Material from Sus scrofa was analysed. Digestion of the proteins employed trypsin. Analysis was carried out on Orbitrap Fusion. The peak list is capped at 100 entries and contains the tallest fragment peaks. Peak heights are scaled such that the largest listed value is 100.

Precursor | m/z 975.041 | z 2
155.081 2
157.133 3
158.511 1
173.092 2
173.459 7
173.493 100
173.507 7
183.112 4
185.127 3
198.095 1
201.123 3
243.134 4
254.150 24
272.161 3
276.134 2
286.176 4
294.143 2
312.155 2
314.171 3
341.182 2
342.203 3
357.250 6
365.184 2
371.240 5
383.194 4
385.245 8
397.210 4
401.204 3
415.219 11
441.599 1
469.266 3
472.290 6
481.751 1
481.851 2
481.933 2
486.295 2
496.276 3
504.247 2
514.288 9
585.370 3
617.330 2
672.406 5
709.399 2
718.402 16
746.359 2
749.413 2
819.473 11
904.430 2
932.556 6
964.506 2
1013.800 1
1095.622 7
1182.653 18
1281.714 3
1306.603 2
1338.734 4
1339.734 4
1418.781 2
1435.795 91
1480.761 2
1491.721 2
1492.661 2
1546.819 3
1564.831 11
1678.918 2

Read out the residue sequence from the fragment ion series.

The uncharged mass of the precursor at m/z 975.041 (2+) is 1948.067 Da.

Starting from water plus a proton (19.018), the y series reads from the C-terminus:
y? 371.240: +352.222 = an unresolved gap
y? 472.290: +101.050 = T
y? 585.370: +113.080 = L/I
y? 672.406: +87.036 = S
y? 819.473: +147.067 = F
y? 932.556: +113.083 = L/I
y? 1095.622: +163.066 = Y
y? 1182.653: +87.031 = S
y? 1281.714: +99.061 = V
y? 1338.734: +57.020 = G
y? 1435.795: +97.061 = P
y? 1564.831: +129.036 = E
Between the last y ion and the whole peptide (MH+): 384.24 = an unresolved gap

From a start of one proton (1.007), the b ions read from the N-terminal end:
b2 201.123: +200.116 = a gap that fits L/I + S, or T + V (order open)
b3 272.161: +71.038 = A
b4 385.245: +113.084 = L/I
b5 514.288: +129.043 = E

Result: {200.116}ALEPGVSYLFSLT{352.222}, incomplete where a mass is shown. Leu and Ile weigh the same, so both are written L.

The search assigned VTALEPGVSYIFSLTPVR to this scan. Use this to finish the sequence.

200.116 = VT (calculated 200.116)
352.222 = PVR (calculated 352.222)
Whole peptide: calculated 1948.067 Da, measured 1948.067.

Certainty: 99%
Marked peaks: int. PG = 155.081, int. AL-CO = 157.133, int. TA = 173.092, b2-H2O = 183.112, int. AL = 185.127, b2 = 201.123, int. LE = 243.134, b3-H2O = 254.150, b3 = 272.161, int. TAL = 286.176, int. ALE = 314.171, int. PGVS = 341.182, a4 = 357.250, y3 = 371.240, int. EPGV = 383.194, b4 = 385.245, int. LEPG = 397.210, int. TALE = 415.219, y4 = 472.290, a5 = 486.295, b5-H2O = 496.276, int. PGVSY = 504.247, b5 = 514.288, y5 = 585.370, int. PGVSYI = 617.330, y6 = 672.406, y13-H2O++ = 709.399, y13++ = 718.402, b8-H2O = 749.413, y7 = 819.473, y8 = 932.556, y9 = 1095.622, y10 = 1182.653, y11 = 1281.714, y12 = 1338.734, y12 isotope = 1339.734, y13-NH3 = 1418.781, y13 = 1435.795, y14-H2O = 1546.819, y14 = 1564.831